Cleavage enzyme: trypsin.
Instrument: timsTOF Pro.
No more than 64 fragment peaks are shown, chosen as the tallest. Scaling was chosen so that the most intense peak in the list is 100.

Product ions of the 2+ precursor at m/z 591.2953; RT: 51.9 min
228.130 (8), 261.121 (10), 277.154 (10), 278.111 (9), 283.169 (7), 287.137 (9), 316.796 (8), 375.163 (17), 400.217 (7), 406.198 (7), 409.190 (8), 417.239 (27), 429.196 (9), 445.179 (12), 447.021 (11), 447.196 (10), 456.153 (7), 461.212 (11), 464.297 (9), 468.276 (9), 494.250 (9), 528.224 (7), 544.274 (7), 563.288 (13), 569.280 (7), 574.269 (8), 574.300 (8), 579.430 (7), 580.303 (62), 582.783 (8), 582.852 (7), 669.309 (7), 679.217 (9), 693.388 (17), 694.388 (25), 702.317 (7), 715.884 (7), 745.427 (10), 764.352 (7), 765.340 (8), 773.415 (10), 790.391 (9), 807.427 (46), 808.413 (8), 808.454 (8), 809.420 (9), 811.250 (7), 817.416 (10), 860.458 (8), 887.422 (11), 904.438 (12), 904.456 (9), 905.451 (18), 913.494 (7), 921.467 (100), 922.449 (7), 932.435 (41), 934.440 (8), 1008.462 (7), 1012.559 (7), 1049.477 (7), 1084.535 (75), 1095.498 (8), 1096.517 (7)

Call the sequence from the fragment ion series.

Precursor m/z 591.2953 at 2+ works out to 1180.576 Da neutral mass.

y ladder from the C-terminus, baseline water + proton = 19.018:
y 417.239: +398.221 = an unresolved gap
y 580.303: +163.064 = Y
y 693.388: +113.085 = L/I
y 807.427: +114.039 = N
y 921.467: +114.040 = N
y 1084.535: +163.068 = Y
Last y -> MH+ (whole peptide): 97.05 = P

b fragments, read from the N-terminus, starting with one proton (1.007):
b2 261.121: +260.114 = a gap (could be L/I + M(+15.99), or P + Y, in either order)
b3 375.163: +114.042 = N
b 765.340: +390.177 = an unresolved gap
Delta (MH+ - H2O - last b): 398.23 = an unresolved gap

Together the steps give PYNNLY<gap 398.221>, with each open stretch written as its mass. Each L may be isoleucine.

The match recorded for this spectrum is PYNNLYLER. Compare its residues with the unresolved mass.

- LER: calculated 398.228, observed 398.221
Total: 1180.588 Da calculated, 1180.576 Da from the precursor.

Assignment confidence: almost certain
Peak labels:
ion	m/z
y3	417.239
y4	580.303
y5	693.388
y6	807.427
y7	921.467
y8	1084.535
b2	261.121
b3	375.163
b6	765.340
y2-NH3	287.137
y3-NH3	400.217
y6-NH3	790.391
y7-NH3	904.456
prec-NH3++	582.783
internal NL	228.130
internal LY	277.154
internal YN	278.111